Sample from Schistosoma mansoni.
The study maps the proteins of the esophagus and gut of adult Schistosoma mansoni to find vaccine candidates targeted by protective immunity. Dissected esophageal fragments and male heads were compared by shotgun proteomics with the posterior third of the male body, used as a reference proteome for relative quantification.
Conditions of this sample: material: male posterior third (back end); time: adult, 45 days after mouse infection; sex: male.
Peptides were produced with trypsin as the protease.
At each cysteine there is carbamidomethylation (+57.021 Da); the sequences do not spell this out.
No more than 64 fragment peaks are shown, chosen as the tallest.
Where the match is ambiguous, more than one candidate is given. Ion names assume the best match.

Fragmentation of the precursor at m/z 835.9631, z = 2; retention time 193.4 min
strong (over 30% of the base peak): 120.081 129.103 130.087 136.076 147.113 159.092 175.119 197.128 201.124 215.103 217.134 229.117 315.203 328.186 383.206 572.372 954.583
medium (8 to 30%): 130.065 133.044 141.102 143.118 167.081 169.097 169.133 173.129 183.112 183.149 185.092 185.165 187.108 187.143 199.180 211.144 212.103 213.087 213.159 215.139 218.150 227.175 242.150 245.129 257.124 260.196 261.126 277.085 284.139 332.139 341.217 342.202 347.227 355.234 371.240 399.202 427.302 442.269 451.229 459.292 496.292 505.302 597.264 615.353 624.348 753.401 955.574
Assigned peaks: 147.113 y1 +K, 218.150 y2 +A, 459.292 y4 +QI, 572.372 y5 +L, 954.583 y8 +PWV, 215.103 b2 +VD, 328.186 b3 +L, 129.103 y1-H2O, 130.087 y1-NH3, 201.124 y2-NH3, 442.269 y4-NH3, 187.108 a2, 341.217 int VLQ, 342.202 int DLL, 355.234 int LQI, 383.206 int PWV, 496.292 int PWVL, 624.348 int PWVLQ, 159.092 Imm-W
Peptide candidates:
  VDLLM[Oxidation]EPWVLQIAK (99%)
Formula: C78H127N17O21S; Monoisotopic mass: 1669.9113 Da; Intensity explained: 39%; Backbone bonds with an ion: 7 of 13; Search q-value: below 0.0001; From protein: Aldo-keto reductase, putative (G4LXS0); Location: 220-233; Taxon: Schistosoma mansoni; Precursor neutral mass: 1669.912 Da; Residues whose order the peaks leave open: V1-D2, L4-E6, P7-V9, Q11-I12